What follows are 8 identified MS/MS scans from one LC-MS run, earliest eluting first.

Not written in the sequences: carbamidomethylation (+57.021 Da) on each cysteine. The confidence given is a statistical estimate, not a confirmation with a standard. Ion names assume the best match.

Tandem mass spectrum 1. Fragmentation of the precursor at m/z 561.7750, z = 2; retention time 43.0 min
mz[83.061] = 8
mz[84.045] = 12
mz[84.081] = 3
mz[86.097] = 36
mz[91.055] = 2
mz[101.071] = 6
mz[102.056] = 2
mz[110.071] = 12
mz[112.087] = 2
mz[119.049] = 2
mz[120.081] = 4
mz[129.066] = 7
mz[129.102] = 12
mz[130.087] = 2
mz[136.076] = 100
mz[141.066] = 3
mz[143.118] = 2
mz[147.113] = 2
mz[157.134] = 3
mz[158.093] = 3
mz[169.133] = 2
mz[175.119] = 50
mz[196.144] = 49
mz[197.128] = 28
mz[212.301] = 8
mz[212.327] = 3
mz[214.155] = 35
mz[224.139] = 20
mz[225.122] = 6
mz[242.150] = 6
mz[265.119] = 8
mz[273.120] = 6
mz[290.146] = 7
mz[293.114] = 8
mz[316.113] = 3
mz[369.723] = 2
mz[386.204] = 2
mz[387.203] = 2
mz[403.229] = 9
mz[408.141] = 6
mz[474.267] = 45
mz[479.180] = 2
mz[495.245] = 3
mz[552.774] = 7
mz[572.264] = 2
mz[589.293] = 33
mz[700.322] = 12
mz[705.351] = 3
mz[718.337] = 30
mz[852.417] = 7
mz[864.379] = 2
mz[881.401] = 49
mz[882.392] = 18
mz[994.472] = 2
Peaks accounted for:
136.076: imm. Y
175.119: y1
881.401: y7
474.267: y4
86.097: imm. L/I
214.155: a2
589.293: y5
718.337: y6
224.139: b2-H2O
700.322: y6-H2O
84.045: imm. E-H2O
403.229: y3
265.119: int. YE-CO
293.114: int. YE
290.146: y2
552.774: parent-H2O++
273.120: y2-NH3
242.150: b2
101.071: a1
408.141: int. YED
225.122: b2-NH3
158.093: y1-NH3
316.113: int. EDA
572.264: y5-NH3
112.087: imm. R-NH3
387.203: b3-H2O
479.180: int. YEDA
386.204: y3-NH3
864.379: y7-NH3
102.056: imm. E
Suggested sequence: QLYEDALDR
Confidence in the match: 99%

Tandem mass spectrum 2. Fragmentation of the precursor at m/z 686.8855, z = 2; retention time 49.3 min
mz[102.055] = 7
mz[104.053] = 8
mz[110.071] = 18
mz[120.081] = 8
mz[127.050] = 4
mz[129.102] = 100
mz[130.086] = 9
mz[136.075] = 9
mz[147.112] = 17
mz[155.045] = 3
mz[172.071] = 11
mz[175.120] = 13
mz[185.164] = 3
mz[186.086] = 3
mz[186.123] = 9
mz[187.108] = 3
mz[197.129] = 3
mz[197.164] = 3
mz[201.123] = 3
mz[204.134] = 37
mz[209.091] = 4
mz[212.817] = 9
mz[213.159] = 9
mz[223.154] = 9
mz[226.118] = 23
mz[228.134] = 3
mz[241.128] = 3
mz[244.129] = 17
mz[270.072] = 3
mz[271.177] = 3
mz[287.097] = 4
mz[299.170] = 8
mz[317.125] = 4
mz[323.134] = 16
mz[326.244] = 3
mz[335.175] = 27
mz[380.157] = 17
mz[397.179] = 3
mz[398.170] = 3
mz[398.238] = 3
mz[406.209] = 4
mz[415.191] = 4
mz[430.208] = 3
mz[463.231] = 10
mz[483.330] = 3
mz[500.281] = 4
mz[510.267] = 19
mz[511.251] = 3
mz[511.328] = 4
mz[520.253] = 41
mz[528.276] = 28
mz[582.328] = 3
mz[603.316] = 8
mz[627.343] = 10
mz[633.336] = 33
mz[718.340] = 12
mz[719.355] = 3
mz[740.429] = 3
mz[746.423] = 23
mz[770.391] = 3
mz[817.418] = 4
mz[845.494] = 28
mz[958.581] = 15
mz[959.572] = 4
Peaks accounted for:
129.102: y1-H2O
520.253: y6
204.134: y2
633.336: y7
845.494: y9
528.276: b5
335.175: y3
746.423: y8
510.267: b5-H2O
147.112: y1
244.129: int. DK
958.581: y10
172.071: b2
463.231: y5
627.343: b6
186.123: y2-H2O
130.086: y1-NH3
213.159: int. LV
299.170: int. LGGA
104.053: imm. M
415.191: b4
406.209: y4
287.097: b3
317.125: int. GGAM
500.281: a5
326.244: int. LVI
398.170: b4-NH3
511.251: b5-NH3
155.045: b2-NH3
270.072: b3-NH3
740.429: b7
228.134: int. LGG
185.164: int. LV-CO
186.086: int. GGA
187.108: y2-NH3
397.179: b4-H2O
Suggested sequence: GNDKLVILGGAMGK
Confidence in the match: 99%

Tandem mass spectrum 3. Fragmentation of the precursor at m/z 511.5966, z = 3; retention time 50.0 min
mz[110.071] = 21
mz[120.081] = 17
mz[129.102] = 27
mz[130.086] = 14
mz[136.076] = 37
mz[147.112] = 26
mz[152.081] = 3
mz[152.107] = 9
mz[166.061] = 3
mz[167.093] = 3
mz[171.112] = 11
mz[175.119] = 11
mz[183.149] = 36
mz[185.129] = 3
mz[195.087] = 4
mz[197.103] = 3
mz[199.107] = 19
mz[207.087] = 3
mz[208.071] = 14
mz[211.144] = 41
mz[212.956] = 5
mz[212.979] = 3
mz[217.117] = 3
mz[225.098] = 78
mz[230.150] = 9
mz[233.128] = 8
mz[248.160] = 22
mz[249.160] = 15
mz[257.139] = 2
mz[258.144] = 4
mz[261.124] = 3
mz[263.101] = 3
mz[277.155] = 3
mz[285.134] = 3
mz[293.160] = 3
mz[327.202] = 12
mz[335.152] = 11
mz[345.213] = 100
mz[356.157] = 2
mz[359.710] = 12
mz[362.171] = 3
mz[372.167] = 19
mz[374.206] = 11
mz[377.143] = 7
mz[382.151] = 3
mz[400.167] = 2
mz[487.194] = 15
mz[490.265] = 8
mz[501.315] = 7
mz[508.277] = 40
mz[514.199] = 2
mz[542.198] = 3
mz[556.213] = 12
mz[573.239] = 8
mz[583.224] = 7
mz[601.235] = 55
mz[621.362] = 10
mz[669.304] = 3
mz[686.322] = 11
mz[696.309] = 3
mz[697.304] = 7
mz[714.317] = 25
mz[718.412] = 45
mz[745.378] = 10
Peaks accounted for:
345.213: y3
225.098: b2
601.235: b5
718.412: y6
211.144: int. PL
508.277: y4
136.076: imm. Y
183.149: int. PL-CO
129.102: y1-H2O
147.112: y1
714.317: b6
248.160: y2
110.071: imm. H
199.107: int. TP
372.167: b3
120.081: imm. F
487.194: b4
249.160: int. LY-CO
130.086: y1-NH3
327.202: y3-H2O
359.710: y6++
686.322: a6
171.112: int. TP-CO
374.206: int. PLY
621.362: y5
230.150: y2-H2O
573.239: a5
490.265: y4-H2O
233.128: int. YP-CO
377.143: int. FDN
583.224: b5-H2O
197.103: a2
261.124: int. YP
263.101: int. FD
362.171: int. YPT
696.309: b6-H2O
277.155: int. LY
285.134: int. HF
207.087: b2-H2O
257.139: int. HF-CO
Suggested sequence: SHFDNLTPLYPTK
Confidence in the match: 99%

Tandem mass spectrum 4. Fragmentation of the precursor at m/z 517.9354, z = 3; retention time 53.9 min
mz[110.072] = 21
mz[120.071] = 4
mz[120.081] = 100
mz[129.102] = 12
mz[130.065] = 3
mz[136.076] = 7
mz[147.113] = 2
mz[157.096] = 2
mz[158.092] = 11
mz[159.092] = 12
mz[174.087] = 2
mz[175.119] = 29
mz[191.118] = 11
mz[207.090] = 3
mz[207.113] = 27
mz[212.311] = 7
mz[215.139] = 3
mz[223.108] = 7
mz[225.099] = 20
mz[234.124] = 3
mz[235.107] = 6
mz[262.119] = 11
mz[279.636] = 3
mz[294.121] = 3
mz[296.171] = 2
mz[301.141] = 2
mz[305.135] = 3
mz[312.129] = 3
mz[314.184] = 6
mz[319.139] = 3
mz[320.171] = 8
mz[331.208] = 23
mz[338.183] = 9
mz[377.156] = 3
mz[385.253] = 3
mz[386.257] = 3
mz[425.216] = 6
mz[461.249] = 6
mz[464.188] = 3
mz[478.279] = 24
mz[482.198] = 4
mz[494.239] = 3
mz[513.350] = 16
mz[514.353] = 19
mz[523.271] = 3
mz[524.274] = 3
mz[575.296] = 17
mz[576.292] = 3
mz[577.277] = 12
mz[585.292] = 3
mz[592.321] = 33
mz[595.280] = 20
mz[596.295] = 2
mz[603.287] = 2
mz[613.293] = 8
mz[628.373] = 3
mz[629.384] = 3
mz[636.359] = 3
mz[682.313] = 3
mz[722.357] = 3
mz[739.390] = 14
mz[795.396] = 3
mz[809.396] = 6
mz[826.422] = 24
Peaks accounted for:
120.081: imm. F
592.321: y5
175.119: y1
207.113: int. SF-CO
826.422: y7
478.279: y4
331.208: y3
110.072: imm. H
595.280: b6-H2O
225.099: int. SH
575.296: y5-NH3
739.390: y6
129.102: int. GV-CO
262.119: int. FN
158.092: y1-NH3
338.183: b3
613.293: b6
320.171: b3-H2O
314.184: y3-NH3
809.396: y7-NH3
235.107: int. SF
425.216: b4
461.249: y4-NH3
494.239: b5-H2O
312.129: int. SHS
722.357: y6-NH3
234.124: int. FN-CO
795.396: b8-H2O
319.139: int. NFG
294.121: int. SHS-H2O
215.139: int. TI
157.096: int. GV
Suggested sequence: LSHSSTISFNFGVR
Confidence in the match: 99%

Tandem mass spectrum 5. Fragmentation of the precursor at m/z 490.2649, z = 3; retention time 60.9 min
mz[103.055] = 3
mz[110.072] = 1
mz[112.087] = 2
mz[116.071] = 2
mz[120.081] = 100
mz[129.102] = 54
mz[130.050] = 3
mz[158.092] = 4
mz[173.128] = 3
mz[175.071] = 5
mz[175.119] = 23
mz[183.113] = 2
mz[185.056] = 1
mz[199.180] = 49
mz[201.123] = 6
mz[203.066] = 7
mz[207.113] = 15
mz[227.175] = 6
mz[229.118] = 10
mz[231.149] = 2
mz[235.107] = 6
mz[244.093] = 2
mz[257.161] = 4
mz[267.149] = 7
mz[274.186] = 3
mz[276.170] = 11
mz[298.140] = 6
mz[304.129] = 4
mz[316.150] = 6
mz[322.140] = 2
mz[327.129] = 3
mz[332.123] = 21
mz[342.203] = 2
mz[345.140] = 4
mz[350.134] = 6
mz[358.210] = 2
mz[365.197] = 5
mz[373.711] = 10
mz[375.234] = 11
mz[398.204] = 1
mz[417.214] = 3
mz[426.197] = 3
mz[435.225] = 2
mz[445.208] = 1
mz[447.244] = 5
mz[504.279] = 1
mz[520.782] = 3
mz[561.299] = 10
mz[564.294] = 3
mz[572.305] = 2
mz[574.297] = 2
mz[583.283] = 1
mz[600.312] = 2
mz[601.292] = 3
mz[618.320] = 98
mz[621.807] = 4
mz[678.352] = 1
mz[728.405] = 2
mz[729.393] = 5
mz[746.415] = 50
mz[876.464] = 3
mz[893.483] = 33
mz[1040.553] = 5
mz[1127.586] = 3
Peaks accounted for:
120.081: imm. F
618.320: y6
746.415: y7
199.180: a2
893.483: y8
175.119: y1
332.123: int. DSF-H2O
207.113: int. SF-CO
276.170: int. FK
375.234: y3
561.299: y5
229.118: int. LD
373.711: y7++
203.066: int. DS
350.134: int. DSF
227.175: b2
201.123: int. TV
235.107: int. SF
316.150: int. LDS
298.140: int. LDS-H2O
175.071: int. DS-CO
447.244: y8++
1040.553: y9
365.197: y7-NH3++
729.393: y7-NH3
345.140: int. GGET
257.161: y2-NH3
158.092: y1-NH3
621.807: y11++
601.292: y6-NH3
274.186: y2
876.464: y8-NH3
564.294: y10++
520.782: y9++
1127.586: y10
173.128: int. TV-CO
183.113: int. TV-H2O
244.093: int. GGE
600.312: y6-H2O
112.087: imm. R-NH3
358.210: y3-NH3
728.405: y7-H2O
342.203: b3
504.279: y4
185.056: int. DS-H2O
678.352: y12++
Suggested sequence: LLDSFFKGGETVR
Confidence in the match: 99%

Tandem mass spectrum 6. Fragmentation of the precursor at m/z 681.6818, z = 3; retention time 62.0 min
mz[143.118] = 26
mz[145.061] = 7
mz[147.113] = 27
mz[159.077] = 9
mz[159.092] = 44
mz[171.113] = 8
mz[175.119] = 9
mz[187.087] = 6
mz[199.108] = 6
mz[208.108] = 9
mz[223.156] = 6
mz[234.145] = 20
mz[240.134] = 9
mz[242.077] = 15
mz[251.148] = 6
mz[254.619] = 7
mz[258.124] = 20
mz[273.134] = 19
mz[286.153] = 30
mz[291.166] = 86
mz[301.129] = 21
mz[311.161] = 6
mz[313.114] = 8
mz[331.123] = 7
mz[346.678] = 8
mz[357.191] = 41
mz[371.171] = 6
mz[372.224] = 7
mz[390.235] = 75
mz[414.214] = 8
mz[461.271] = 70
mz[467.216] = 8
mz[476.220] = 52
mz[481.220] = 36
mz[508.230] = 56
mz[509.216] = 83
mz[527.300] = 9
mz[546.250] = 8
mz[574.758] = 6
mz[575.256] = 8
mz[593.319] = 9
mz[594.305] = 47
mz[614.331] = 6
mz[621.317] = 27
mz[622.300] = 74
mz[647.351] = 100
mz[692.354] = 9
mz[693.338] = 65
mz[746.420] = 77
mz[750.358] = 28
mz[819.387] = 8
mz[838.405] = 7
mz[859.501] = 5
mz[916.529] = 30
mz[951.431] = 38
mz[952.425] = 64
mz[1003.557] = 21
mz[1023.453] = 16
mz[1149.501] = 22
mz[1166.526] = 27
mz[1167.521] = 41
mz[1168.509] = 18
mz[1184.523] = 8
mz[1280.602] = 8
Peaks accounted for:
647.351: y6
291.166: y3
509.216: b4-NH3
746.420: y7
390.235: y4
622.300: b5-NH3
461.271: y5
693.338: b6-NH3
508.230: b4-H2O
476.220: b9-H2O++
159.092: imm. W
357.191: int. VWA
951.431: b9-H2O
916.529: y9
286.153: int. VW
750.358: b7-NH3
621.317: b5-H2O
147.113: y1
1166.526: b12-H2O
143.118: int. GI-CO
1003.557: y10
301.129: int. YH
234.145: y2
258.124: int. WA
273.134: int. YH-CO
1023.453: b10-NH3
208.108: b2-H2O
692.354: b6-H2O
159.077: int. AS
171.113: int. GI
1184.523: b12
414.214: int. YHI
346.678: b6-H2O++
254.619: b4-H2O++
372.224: y4-H2O
145.061: int. GS
331.123: int. AGSD
251.148: int. HI
223.156: int. HI-CO
371.171: b3-H2O
311.161: b5-H2O++
859.501: y8
Suggested sequence: QPYHIAGSDASGIVWAVGSK
Confidence in the match: 99%

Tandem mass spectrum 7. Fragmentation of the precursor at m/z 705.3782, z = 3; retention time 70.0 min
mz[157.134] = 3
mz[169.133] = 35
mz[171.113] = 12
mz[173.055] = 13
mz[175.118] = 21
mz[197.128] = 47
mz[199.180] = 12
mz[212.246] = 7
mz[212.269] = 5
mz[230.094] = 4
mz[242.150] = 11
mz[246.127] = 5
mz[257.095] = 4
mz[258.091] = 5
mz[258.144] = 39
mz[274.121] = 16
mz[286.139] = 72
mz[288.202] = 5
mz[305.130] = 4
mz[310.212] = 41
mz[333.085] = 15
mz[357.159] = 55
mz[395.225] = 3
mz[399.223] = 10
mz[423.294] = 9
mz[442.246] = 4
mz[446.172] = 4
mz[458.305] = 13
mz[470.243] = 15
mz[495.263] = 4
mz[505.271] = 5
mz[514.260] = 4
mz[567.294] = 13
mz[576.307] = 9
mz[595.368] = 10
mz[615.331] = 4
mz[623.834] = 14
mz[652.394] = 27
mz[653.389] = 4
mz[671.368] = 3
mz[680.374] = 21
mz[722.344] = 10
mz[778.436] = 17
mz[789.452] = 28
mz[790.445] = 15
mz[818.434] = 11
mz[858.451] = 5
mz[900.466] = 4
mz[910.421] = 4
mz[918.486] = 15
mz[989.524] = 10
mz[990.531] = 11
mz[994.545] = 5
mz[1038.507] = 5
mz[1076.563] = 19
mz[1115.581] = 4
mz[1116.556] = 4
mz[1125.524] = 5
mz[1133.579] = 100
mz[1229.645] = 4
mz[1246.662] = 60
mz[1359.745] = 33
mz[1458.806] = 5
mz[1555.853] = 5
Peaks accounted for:
1133.579: y11
286.139: b3
1246.662: y12
357.159: int. CPV
197.128: int. PV
310.212: int. PVL
258.144: a3
169.133: int. PV-CO
1359.745: y13
789.452: y7
652.394: y6
175.118: y1
680.374: y13++
1076.563: y10
778.436: y15++
274.121: int. IC
470.243: int. ICPV
918.486: y8
623.834: y12++
567.294: y11++
173.055: b2
458.305: y4
171.113: int. GL
990.531: y9 M+1
989.524: y9
399.223: b4
595.368: y5
423.294: int. PVLI
858.451: y16++
246.127: int. IC-CO
1458.806: y14
258.091: int. CP
288.202: y2
1555.853: y15
1116.556: y11-NH3
900.466: y8-H2O
495.263: y9++
230.094: int. CP-CO
1229.645: y12-NH3
671.368: y13-H2O++
395.225: y7++
Suggested sequence: DGLICPVLIGSAEHGHGILR
Confidence in the match: 99%

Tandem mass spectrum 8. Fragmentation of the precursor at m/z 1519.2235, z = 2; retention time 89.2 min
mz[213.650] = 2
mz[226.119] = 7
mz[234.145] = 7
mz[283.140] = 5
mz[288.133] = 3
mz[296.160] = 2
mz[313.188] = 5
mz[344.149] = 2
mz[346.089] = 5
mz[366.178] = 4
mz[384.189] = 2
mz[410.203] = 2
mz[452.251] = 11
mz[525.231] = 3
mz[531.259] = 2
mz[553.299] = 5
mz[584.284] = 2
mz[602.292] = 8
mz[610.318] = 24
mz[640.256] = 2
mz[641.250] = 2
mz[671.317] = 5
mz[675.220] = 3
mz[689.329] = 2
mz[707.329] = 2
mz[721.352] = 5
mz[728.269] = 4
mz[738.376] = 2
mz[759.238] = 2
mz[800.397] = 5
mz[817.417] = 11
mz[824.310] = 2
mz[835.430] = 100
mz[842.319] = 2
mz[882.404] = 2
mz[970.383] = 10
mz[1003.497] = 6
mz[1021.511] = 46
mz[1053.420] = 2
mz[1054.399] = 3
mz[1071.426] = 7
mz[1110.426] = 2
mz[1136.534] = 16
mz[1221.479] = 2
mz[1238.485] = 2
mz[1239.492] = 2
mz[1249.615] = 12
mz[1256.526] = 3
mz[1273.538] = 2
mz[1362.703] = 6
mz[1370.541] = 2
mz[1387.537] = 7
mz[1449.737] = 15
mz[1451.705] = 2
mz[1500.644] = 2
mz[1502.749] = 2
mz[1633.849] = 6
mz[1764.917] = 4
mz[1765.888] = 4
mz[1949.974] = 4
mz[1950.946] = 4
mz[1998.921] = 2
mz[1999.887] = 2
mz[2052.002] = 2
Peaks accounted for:
835.430: y8
1021.511: y9
610.318: y6
1136.534: y10
1449.737: y13
1249.615: y11
452.251: y4
970.383: b9-NH3
602.292: int. PQGTFA
226.119: int. PQ
234.145: y2
1387.537: b13-NH3
1071.426: b10-NH3
1633.849: y15
1362.703: y12
1003.497: y9-H2O
553.299: y5
283.140: int. PQG
346.089: int. DDD
313.188: b3
721.352: y7-NH3
1949.974: y18
728.269: b7-NH3
1764.917: y16
525.231: b5-H2O
296.160: b3-NH3
738.376: y7
410.203: b4-H2O
384.189: int. PQGT
640.256: b6-H2O
842.319: b8-NH3
1998.921: b19-H2O
1999.887: b19-NH3
1502.749: y14-H2O
531.259: int. PQGTF
1273.538: b12
Suggested sequence: QAIDDDSNQTGQMLASLLDWPQGTFASK
Confidence in the match: 90%

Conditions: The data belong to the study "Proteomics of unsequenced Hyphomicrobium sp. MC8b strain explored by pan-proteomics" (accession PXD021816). Sample organism: Hyphomicrobium sp. MC8b. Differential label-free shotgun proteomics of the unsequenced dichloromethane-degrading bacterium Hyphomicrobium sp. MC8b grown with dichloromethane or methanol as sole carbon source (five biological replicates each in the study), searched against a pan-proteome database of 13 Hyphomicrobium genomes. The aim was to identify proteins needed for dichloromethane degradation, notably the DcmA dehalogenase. The sample: strain: MC8b; material: cells; medium: mineral minimal medium; time: exponential phase; genome: PRJEB40967. Peptides were generated by digestion with trypsin. Mass spectrometer: Q Exactive HF.